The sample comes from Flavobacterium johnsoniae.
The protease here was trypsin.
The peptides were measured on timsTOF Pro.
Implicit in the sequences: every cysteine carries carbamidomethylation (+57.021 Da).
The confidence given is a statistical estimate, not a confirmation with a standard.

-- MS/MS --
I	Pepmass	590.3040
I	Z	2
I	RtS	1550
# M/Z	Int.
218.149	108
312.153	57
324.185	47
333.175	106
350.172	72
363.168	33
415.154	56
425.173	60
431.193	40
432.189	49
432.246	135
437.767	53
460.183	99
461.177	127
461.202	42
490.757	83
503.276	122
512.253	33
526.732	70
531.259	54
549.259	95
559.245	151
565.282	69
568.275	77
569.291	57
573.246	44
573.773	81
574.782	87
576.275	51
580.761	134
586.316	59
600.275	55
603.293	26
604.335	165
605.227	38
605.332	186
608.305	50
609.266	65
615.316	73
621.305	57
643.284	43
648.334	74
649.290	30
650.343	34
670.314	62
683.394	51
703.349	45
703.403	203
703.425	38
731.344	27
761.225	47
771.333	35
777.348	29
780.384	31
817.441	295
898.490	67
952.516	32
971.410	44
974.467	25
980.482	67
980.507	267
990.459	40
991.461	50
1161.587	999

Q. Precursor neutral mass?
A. Taking the proton mass 1.00728 off the m/z and then multiplying by 2 gives 1178.593 Da.

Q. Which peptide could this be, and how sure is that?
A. QAYNVTAVDAK - high, 99%

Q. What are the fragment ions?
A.
- y(2), 218.149
- y(3), 333.175
- y(4), 432.246
- y(5), 503.276
- y(6), 604.335
- y(7), 703.403
- y(8), 817.441
- y(9), 980.507
- y(9)++, 490.757
- b(3), 363.168
- b(5), 576.275
- y(6)-H2O, 586.316
- b(4)-NH3, 460.183
- b(5)-NH3, 559.245
- b(7)-NH3, 731.344